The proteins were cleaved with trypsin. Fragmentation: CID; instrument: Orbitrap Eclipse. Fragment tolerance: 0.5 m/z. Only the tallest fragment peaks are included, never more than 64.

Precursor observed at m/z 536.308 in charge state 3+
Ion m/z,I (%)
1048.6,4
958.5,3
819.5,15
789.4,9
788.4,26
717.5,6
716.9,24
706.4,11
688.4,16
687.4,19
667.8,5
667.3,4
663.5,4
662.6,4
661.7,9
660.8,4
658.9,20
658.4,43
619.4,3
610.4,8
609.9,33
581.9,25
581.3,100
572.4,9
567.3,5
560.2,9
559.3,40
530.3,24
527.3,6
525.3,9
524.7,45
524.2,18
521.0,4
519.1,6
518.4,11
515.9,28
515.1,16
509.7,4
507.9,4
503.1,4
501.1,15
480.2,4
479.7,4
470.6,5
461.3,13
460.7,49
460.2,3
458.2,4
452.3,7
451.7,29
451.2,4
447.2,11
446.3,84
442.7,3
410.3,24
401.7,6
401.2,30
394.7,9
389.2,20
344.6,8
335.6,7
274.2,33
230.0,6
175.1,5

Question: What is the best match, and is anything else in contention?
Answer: [+304.2071]-GVASSLTQIGDVR
Match probability: 0.99

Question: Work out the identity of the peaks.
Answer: 175.1 = y1; 274.2 = y2; 389.2 = y3; 446.3 = y4; 559.3 = y5; 687.4 = y6; 788.4 = y7; 394.7 = y7^2; 451.2 = y8^2; 461.3 = b2; 619.4 = b4; 706.4 = b5; 819.5 = b6; 410.3 = b6^2; 460.7 = b7^2; 1048.6 = b8; 524.7 = b8^2; 581.3 = b9^2; 609.9 = b10^2; 667.3 = b11^2; 716.9 = b12^2; 401.2 = b6-H2O^2; 515.9 = b8-H2O^2; 572.4 = b9-H2O^2; 658.4 = b11-H2O^2; 447.2 = y4 isotope; 560.2 = y5 isotope; 789.4 = y7 isotope

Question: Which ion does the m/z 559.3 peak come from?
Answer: m/z 559.3 = y5; the last 5 residues (IGDVR), charge 1+.

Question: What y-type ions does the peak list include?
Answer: y1, y2, y3, y4, y5, y6, y7 and y8.

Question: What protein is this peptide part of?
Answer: Putative glycosyltransferase (KY5_4995c, A0A291QEX9), residues 214 to 226.

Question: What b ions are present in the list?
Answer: b2, b4, b5, b6, b7, b8, b9, b10, b11 and b12.